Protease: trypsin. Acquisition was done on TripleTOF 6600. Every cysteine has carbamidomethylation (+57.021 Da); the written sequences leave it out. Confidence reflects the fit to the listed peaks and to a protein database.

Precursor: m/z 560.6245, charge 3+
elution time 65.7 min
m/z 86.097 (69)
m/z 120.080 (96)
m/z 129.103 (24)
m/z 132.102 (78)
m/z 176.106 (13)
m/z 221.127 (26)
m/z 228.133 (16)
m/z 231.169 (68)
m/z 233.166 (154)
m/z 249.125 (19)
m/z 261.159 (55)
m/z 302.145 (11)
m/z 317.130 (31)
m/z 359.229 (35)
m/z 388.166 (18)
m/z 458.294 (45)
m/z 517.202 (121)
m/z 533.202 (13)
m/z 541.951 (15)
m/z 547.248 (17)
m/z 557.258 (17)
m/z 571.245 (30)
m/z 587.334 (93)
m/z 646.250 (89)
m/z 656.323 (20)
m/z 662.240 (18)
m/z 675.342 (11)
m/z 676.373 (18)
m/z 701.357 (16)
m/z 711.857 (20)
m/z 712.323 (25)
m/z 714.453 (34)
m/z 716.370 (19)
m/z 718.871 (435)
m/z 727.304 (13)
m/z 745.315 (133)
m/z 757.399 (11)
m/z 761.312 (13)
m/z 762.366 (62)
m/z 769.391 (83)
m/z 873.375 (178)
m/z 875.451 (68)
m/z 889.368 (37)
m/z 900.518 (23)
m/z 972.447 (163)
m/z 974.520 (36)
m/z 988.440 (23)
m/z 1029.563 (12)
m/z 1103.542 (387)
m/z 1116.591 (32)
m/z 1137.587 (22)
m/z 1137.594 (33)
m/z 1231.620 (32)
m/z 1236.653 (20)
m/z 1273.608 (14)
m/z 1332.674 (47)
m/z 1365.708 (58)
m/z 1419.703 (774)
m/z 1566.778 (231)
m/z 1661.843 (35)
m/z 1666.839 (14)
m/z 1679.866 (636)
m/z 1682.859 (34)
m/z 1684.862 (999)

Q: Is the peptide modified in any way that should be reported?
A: No reportable modification.

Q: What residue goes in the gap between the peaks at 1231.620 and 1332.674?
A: The gap comes to 101.054. The residue that fits is threonine (T), residue mass 101.048.

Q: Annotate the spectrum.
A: 1419.70 = y13; 1566.78 = y14; 233.17 = a2; 120.08 = imm(F); 86.10 = imm(L/I); 261.16 = b2; 1332.67 = y12; 714.45 = y6; 1116.59 = y10; 1231.62 = y11; 129.10 = y1-H2O; 900.52 = y8; 701.36 = y13-H2O++; 1029.56 = y9

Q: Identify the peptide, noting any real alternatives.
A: LFSTDSEADLRNIAK (very high, 98%)

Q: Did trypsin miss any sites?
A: Number missed: 1, directly after R11.

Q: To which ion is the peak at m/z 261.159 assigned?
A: m/z 261.159 is identified as b2, representing the first 2 residues (LF), charge 1+.